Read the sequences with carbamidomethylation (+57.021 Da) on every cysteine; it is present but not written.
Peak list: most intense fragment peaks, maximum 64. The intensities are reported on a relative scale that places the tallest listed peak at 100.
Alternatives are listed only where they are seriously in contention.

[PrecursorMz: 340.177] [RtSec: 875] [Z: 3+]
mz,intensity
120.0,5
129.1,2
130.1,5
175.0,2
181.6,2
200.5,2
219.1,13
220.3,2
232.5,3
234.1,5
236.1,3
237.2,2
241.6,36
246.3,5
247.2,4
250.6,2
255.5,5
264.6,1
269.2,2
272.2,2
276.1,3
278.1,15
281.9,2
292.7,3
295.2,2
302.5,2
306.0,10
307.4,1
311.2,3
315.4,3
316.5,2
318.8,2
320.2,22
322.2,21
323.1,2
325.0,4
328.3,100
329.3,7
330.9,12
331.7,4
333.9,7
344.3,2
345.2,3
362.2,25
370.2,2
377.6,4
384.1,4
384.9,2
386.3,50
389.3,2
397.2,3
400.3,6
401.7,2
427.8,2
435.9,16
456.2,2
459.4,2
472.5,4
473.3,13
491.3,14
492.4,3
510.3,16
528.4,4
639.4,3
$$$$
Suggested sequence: EREIEQSK
Certainty: fairly confident, 95%
Share of listed intensity explained: 21%; Bonds covered: 3 of 7; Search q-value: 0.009; Source protein: Large ribosomal subunit protein uL29 (rpmC, P66172); Species: Staphylococcus aureus; Neutral mass: 1017.509 Da
Assigned peaks:
- y2, 234.1
- y4²⁺, 246.3
- b5-H2O²⁺, 320.2
- y3, 362.2
- b3-H2O, 397.2
- y4-H2O, 473.3
- y4, 491.3
- y4+i, 492.4
- b4-H2O, 510.3
- b4, 528.4

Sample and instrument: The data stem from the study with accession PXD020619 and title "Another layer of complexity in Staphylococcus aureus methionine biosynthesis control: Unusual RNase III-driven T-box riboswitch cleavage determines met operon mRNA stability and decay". The sample was taken from Staphylococcus aureus subsp. aureus str. Newman. Proteins were proteolysed with trypsin. Fragmented by CID. Fragment masses are of low resolution, good to about 0.5 m/z.